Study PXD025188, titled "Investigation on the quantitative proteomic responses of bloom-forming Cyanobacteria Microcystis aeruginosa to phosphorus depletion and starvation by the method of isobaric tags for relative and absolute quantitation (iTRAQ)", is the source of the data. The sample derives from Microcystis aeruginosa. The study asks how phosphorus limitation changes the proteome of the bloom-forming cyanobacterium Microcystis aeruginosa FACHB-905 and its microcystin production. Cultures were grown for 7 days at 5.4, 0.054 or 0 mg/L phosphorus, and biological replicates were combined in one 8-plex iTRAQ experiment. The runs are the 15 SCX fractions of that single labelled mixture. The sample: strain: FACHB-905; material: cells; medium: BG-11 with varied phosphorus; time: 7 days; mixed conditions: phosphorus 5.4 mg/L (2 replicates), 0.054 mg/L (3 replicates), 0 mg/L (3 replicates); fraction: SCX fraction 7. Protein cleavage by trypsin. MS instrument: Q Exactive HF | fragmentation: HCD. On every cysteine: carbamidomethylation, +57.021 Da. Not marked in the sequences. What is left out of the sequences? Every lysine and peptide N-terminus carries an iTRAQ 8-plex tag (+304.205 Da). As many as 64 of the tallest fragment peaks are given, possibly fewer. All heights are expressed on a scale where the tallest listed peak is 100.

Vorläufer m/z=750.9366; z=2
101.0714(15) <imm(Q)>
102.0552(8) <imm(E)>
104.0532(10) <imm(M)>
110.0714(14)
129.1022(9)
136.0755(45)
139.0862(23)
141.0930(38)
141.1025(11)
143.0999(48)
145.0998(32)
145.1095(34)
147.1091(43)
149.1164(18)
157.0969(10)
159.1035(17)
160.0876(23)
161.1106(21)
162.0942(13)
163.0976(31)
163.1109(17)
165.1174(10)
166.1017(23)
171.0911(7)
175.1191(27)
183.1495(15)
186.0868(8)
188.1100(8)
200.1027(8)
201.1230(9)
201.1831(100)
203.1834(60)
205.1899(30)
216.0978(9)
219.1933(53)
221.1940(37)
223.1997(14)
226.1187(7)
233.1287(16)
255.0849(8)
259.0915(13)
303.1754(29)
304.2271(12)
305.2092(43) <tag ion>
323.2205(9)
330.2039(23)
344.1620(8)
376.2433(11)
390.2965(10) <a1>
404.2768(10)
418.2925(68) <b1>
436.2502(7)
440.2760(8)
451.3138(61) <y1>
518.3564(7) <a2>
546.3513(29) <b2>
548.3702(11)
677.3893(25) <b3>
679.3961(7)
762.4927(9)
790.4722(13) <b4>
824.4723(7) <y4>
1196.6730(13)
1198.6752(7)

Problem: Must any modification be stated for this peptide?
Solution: No modification to report.

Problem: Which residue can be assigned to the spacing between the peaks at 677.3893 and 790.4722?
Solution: Spacing 113.0829 -> leucine or isoleucine (L/I), residue mass 113.0841.

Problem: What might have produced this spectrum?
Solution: LQMLMEK (95%)

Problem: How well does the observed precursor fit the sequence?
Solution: The deviation from the calculated m/z of 750.9405 is -5.2 ppm.

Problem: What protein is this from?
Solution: Uncharacterized protein (MAE_44285, B3DFA4), residues 88 to 94.

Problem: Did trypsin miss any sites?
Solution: None were missed.

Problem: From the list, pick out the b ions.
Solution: b1, b2, b3 and b4.